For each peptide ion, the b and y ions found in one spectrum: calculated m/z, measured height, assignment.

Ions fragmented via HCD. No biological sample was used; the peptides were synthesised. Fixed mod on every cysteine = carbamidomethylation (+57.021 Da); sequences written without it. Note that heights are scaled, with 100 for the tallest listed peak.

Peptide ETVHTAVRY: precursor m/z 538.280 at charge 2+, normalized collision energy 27
(182.081, 16) "y1"
(231.098, 9) "b2"
(338.182, 12) "y2"
(373.701, 96) "y6^2+"
(423.235, 41) "y7^2+"
(447.743, 42) "b8^2+"
(467.225, 25) "b4"
(473.759, 27) "y8^2+"
(508.288, 28) "y4"
(568.273, 8) "b5"
(609.336, 100) "y5"
(746.394, 67) "y6"
(845.463, 15) "y7"

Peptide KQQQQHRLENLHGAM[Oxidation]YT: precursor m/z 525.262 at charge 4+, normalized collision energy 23
(120.066, 25) "y1"
(283.129, 7) "y2"
(430.894, 1) "b10^3+"
(467.752, 1) "b7^2+"
(468.588, 1) "b11^3+"
(514.275, 9) "b12^3+"
(533.282, 2) "b13^3+"
(556.961, 10) "b14^3+"
(588.815, 1) "b9^2+"
(605.973, 100) "b15^3+"
(645.837, 2) "b10^2+"
(657.315, 1) "y16^3+"
(660.327, 56) "b16^3+"
(702.379, 3) "b11^2+"
(770.908, 1) "b12^2+"
(834.938, 1) "b14^2+"
(908.455, 1) "b15^2+"

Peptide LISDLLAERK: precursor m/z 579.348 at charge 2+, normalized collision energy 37
(147.113, 3) "y1"
(227.175, 22) "b2"
(303.214, 8) "y2"
(308.692, 1) "y5^2+"
(314.207, 2) "b3"
(365.235, 3) "y6^2+"
(422.748, 1) "y7^2+"
(429.234, 10) "b4"
(432.257, 5) "y3"
(466.264, 7) "y8^2+"
(503.294, 23) "y4"
(522.806, 3) "y9^2+"
(542.318, 1) "b5"
(616.378, 27) "y5"
(729.462, 32) "y6"
(844.489, 14) "y7"
(931.521, 100) "y8"
(1044.605, 7) "y9"

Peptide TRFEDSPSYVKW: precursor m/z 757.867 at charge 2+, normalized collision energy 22
(205.097, 5) "y1"
(258.156, 3) "b2"
(333.192, 35) "y2"
(432.261, 7) "y3"
(534.267, 3) "b4"
(542.241, 8) "b9^2+"
(591.775, 14) "b10^2+"
(595.324, 3) "y4"
(649.294, 39) "b5"
(655.822, 12) "b11^2+"
(736.326, 10) "b6"
(779.409, 5) "y6"
(866.441, 32) "y7"
(920.411, 7) "b8"
(981.468, 2) "y8"
(1083.474, 32) "b9"
(1182.543, 100) "b10"
(1257.579, 3) "y10"
(1310.638, 9) "b11"

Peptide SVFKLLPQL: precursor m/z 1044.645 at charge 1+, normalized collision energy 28
(187.108, 2) "b2"
(334.176, 4) "b3"
(357.213, 13) "y3"
(462.271, 11) "b4"
(470.297, 7) "y4"
(575.355, 48) "b5"
(688.439, 100) "b6"
(711.476, 3) "y6"
(785.492, 3) "b7"
(858.545, 3) "y7"
(913.551, 4) "b8"

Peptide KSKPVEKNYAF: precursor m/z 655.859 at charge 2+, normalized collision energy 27
(166.086, 11) "y1"
(216.134, 25) "b2"
(237.123, 6) "y2"
(344.229, 33) "b3"
(537.801, 29) "b9^2+"
(548.295, 11) "y9^2+"
(573.319, 100) "b10^2+"
(669.393, 8) "b6"
(797.488, 8) "b7"
(967.488, 61) "y8"
(1095.583, 10) "y9"
(1182.615, 13) "y10"

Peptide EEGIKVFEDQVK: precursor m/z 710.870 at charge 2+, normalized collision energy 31
(147.113, 48) "y1"
(246.181, 30) "y2"
(259.092, 17) "b2"
(316.114, 53) "b3"
(374.240, 21) "y3"
(383.193, 41) "y6^2+"
(429.198, 15) "b4"
(489.267, 27) "y4"
(496.774, 31) "y8^2+"
(524.253, 2) "b9^2+"
(553.316, 5) "y9^2+"
(557.293, 6) "b5"
(581.827, 41) "y10^2+"
(588.283, 3) "b10^2+"
(618.309, 21) "y5"
(646.348, 23) "y11^2+"
(656.361, 27) "b6"
(765.378, 99) "y6"
(803.430, 7) "b7"
(864.446, 100) "y7"
(932.472, 7) "b8"
(992.541, 85) "y8"
(1047.499, 20) "b9"
(1105.625, 4) "y9"
(1162.647, 16) "y10"
(1175.558, 16) "b10"
(1274.626, 8) "b11"
(1291.689, 1) "y11"

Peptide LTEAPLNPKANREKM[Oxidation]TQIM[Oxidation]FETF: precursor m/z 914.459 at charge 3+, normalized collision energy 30
(166.086, 58) "y1"
(215.139, 100) "b2"
(267.134, 100) "y2"
(344.182, 50) "b3"
(415.219, 25) "b4"
(739.398, 19) "b7"
(905.978, 13) "b16^2+"
(970.007, 31) "b17^2+"
(1001.990, 24) "y16^2+"
(1100.067, 48) "b19^2+"
(1164.080, 58) "y19^2+"
(1199.598, 22) "y20^2+"
(1264.120, 27) "y21^2+"

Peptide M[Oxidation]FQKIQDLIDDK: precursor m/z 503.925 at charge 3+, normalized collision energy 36
(147.113, 35) "y1"
(262.140, 100) "y2"
(276.136, 5) "b4^2+"
(295.111, 7) "b2"
(377.167, 49) "y3"
(423.170, 12) "b3"
(454.221, 5) "b7^2+"
(490.251, 35) "y4"
(544.303, 5) "y9^2+"
(551.265, 3) "b4"
(603.335, 18) "y5"
(664.349, 6) "b5"
(718.362, 25) "y6"
(846.420, 9) "y7"
(907.434, 6) "b7"
(959.504, 11) "y8"
(1087.599, 4) "y9"

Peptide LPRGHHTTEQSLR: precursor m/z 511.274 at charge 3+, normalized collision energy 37
(175.119, 25) "y1"
(288.203, 6) "y2"
(349.696, 20) "b6^2+"
(375.235, 9) "y3"
(400.220, 13) "b7^2+"
(486.249, 12) "y8^2+"
(503.294, 25) "y4"
(561.326, 100) "b5"
(632.336, 25) "y5"
(698.385, 10) "b6"
(709.866, 16) "y12^2+"
(733.384, 57) "y6"
(834.432, 55) "y7"

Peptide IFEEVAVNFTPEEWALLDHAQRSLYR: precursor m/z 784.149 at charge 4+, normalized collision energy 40
(175.119, 71) "y1"
(261.160, 45) "b2"
(338.182, 9) "y2"
(390.202, 10) "b3"
(515.781, 100) "y8^2+"
(519.245, 12) "b4"
(538.298, 9) "y4"
(573.294, 8) "y9^2+"
(618.313, 9) "b5"
(629.836, 6) "y10^2+"
(662.006, 5) "y16^3+"
(686.378, 15) "y11^2+"
(689.350, 13) "b6"
(721.897, 22) "y12^2+"
(814.936, 20) "y13^2+"
(879.458, 23) "y14^2+"
(943.979, 14) "y15^2+"
(992.505, 67) "y16^2+"
(1030.554, 23) "y8"
(1043.029, 8) "y17^2+"
(1116.563, 7) "y18^2+"